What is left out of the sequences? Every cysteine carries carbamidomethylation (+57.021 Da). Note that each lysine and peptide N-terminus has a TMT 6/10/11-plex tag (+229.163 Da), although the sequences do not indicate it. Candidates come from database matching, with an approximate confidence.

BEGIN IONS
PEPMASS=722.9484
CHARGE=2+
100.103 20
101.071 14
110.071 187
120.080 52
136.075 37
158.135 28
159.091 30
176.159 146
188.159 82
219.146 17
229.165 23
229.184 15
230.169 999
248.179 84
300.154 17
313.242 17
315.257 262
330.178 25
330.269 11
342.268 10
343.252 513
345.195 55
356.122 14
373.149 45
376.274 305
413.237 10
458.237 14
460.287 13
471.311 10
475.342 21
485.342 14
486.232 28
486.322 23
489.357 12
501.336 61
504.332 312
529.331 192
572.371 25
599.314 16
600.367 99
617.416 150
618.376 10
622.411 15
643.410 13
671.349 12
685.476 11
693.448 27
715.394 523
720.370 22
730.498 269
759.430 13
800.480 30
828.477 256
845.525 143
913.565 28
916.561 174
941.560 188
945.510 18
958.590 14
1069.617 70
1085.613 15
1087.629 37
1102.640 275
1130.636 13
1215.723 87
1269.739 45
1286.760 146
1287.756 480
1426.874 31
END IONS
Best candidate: LWADLIQK
Posterior probability: 99%
Theoretical neutral mass: 1443.8855 Da
Mass error: -2.3 ppm
Bond coverage: 7 of 7
Protein: methylmalonyl-CoA mutase (NEMVEDRAFT_v1g238314, A7RHJ6)
Organism: Nematostella vectensis
Observed mass: 1443.882 Da
What each peak is: 376.27 -> y1; 504.33 -> y2; 617.42 -> y3; 730.50 -> y4; 845.53 -> y5; 916.56 -> y6; 1102.64 -> y7; 343.25 -> b1; 529.33 -> b2; 600.37 -> b3; 715.39 -> b4; 828.48 -> b5; 941.56 -> b6; 1069.62 -> b7; 486.32 -> y2-H2O; 1085.61 -> y7-NH3; 315.26 -> a1; 501.34 -> a2; 572.37 -> a3; 800.48 -> a5; 913.57 -> a6; 300.15 -> int(ADL); 373.15 -> int(WAD); 413.24 -> int(ADLI); 486.23 -> int(WADL); 101.07 -> immonium Q; 159.09 -> immonium W; 230.17 -> cleaved tag

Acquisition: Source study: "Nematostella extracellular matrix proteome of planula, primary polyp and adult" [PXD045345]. Species of origin: Nematostella vectensis. Conditions of this sample: material: decellularized mesoglea (extracellular matrix). Digestion was done with trypsin. For these measurements the instrument was Q Exactive.